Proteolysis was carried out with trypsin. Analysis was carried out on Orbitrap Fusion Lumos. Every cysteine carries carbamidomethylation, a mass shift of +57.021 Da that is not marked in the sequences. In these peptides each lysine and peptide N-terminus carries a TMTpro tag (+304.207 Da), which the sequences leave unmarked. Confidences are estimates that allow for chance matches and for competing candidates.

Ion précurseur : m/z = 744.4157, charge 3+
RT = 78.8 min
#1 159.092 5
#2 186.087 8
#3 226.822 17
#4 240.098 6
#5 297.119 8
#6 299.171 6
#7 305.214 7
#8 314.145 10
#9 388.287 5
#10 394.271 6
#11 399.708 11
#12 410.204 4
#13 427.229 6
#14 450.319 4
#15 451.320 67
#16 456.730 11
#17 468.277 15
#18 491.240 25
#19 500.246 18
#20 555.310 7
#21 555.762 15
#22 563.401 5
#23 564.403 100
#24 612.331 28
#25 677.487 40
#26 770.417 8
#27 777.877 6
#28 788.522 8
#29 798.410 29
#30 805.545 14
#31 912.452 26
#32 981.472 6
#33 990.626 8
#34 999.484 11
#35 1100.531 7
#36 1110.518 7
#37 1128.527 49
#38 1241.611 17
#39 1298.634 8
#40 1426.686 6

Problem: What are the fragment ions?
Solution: 451.320 is y1 +K; 564.403 is y2 +L; 677.487 is y3 +I; 805.545 is y4 +Q; 990.626 is y6 +GQ; 468.277 is b1 +Y; 555.310 is b2 +S; 612.331 is b3 +G; 798.410 is b4 +W; 912.452 is b5 +N; 999.484 is b6 +S; 1128.527 is b7 +E; 1241.611 is b8 +L; 1298.634 is b9 +G; 1426.686 is b10 +Q; 788.522 is y4-NH3; 981.472 is b6-H2O; 1110.518 is b7-H2O; 770.417 is a4; 1100.531 is a7; 186.087 is int(GQ); 299.171 is int(LGQ); 314.145 is int(GQQ); 427.229 is int(LGQQ); 159.092 is W immonium; 305.214 is whole tag

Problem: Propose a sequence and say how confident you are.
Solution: YSGWNSELGQQILK, 99%

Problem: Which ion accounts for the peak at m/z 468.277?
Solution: m/z: 468.277 | Ion: b1 | Description: the first residue (Y), charge 1+

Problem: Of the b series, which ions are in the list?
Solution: b1, b2, b3, b4, b5, b6, b7, b8, b9 and b10.

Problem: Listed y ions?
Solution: y1, y2, y3, y4 and y6.